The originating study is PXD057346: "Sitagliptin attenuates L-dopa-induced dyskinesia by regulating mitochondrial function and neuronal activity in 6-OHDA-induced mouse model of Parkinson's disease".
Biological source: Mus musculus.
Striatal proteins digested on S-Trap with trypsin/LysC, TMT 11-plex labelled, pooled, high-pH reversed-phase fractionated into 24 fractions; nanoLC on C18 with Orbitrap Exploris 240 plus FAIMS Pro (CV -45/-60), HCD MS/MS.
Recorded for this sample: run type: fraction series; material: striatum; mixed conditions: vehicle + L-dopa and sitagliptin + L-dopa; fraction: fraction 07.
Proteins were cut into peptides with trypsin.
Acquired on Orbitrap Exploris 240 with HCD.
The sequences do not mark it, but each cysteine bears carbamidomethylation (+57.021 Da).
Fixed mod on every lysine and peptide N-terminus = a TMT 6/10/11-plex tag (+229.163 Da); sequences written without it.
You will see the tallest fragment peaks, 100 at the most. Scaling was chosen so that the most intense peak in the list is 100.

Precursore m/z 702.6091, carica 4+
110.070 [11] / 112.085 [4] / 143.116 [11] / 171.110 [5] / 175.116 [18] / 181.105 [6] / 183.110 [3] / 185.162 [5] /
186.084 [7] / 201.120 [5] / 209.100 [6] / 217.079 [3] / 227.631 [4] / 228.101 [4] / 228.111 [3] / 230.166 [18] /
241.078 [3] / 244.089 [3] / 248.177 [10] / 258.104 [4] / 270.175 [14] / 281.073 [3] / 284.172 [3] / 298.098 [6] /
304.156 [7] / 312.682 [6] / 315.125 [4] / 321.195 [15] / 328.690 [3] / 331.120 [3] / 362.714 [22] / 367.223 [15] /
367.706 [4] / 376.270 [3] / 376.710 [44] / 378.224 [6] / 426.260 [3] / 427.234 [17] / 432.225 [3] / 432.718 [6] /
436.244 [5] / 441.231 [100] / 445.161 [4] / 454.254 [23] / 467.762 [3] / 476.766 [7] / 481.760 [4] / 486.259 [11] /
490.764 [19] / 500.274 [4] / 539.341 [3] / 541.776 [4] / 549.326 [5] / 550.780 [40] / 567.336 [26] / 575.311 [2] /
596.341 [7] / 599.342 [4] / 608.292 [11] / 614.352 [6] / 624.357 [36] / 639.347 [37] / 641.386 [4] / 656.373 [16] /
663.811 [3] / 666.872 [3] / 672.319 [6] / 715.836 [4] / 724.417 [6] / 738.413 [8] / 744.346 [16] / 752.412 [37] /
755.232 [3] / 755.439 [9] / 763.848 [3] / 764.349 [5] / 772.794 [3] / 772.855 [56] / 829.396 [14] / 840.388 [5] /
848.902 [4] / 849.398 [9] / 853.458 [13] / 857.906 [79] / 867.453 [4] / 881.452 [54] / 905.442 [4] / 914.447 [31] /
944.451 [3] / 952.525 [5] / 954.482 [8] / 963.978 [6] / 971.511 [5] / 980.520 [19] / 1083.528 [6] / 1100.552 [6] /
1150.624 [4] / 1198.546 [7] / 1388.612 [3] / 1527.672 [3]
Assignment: HSLGQEVIGIGGSQDESEVPVRER
Certainty: very high, 99%
Other contenders: n/a
Modifications: only the fixed ones | Chemical formula: C115[13C]4H196N35[15N]O42 | Monoisotopic mass: 2806.4412 Da | Error: -12.1 ppm | Cleavages seen: 20 of 23 | Source protein: 182 kDa tankyrase-1-binding protein (Tnks1bp1, P58871) | Protein positions: 795-818 | Protein's organism: Mus musculus | Precursor neutral mass: 2806.407 Da | Residues the ladder does not order: S17-E18, P20-R22
Fragment ions:
175.12	y1
304.16	y2
656.37	y5
328.69	y5(2+)
755.44	y6
378.22	y6(2+)
971.51	y8
486.26	y8(2+)
1100.55	y9
550.78	y9(2+)
608.29	y10(2+)
672.32	y11(2+)
715.84	y12(2+)
744.35	y13(2+)
772.86	y14(2+)
829.40	y15(2+)
857.91	y16(2+)
914.45	y17(2+)
963.98	y18(2+)
367.22	b1
454.25	b2
227.63	b2(2+)
567.34	b3
284.17	b3(2+)
624.36	b4
312.68	b4(2+)
752.41	b5
376.71	b5(2+)
881.45	b6
441.23	b6(2+)
980.52	b7
490.76	b7(2+)
1150.62	b9
639.35	y5-NH3
738.41	y6-NH3
867.45	y7-NH3
954.48	y8-NH3
1083.53	y9-NH3
541.78	y9-H2O(2+)
1198.55	y10-NH3
663.81	y11-NH3(2+)
1527.67	y14-NH3
763.85	y14-H2O(2+)
764.35	y14-NH3(2+)
848.90	y16-H2O(2+)
849.40	y16-NH3(2+)
905.44	y17-H2O(2+)
436.24	b2-H2O
549.33	b3-H2O
367.71	b5-H2O(2+)
432.23	b6-H2O(2+)
432.72	b6-NH3(2+)
481.76	b7-H2O(2+)
426.26	a2
539.34	a3
724.42	a5
853.46	a6
952.53	a7
143.12	int(LG-CO)
171.11	int(LG)
183.11	int(SL-H2O)
186.08	int(GQ)
201.12	int(SL)
217.08	int(ES)
244.09	int(QD)
258.10	int(QE)
270.18	int(VIG)
315.13	int(GQE)
331.12	int(SQD)
110.07	Imm-H
112.09	Imm-R-NH3
230.17	tag ion